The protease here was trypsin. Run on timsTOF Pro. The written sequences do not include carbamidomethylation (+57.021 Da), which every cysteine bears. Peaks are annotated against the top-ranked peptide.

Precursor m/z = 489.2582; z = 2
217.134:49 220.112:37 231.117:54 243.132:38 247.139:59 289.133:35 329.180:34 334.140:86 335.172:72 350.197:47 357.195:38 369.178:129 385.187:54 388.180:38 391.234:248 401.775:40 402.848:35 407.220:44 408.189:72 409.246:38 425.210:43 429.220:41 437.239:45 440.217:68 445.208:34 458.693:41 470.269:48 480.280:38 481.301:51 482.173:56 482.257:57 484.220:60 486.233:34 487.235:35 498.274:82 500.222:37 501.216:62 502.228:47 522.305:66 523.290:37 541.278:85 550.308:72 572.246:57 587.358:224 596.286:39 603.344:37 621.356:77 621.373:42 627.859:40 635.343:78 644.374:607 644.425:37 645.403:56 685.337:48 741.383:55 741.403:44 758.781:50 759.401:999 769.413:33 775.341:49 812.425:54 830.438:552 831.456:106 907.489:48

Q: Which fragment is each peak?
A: y3 = 391.234 | y5 = 587.358 | y6 = 644.374 | y7 = 759.401 | y8 = 830.438 | b3 = 334.140 | y7-18 = 741.383 | y8-18 = 812.425 | int GPVM = 385.187

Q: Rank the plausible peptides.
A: FADGPVMLK, probability 0.99

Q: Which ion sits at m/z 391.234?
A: The signal at m/z 391.234 corresponds to y3, namely the last 3 residues (MLK), charge 1+.

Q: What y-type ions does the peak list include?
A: y3, y5, y6, y7 and y8.

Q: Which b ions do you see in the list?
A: b3.

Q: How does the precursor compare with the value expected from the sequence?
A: m/z (calc) = 489.2599; error = -3.4 ppm.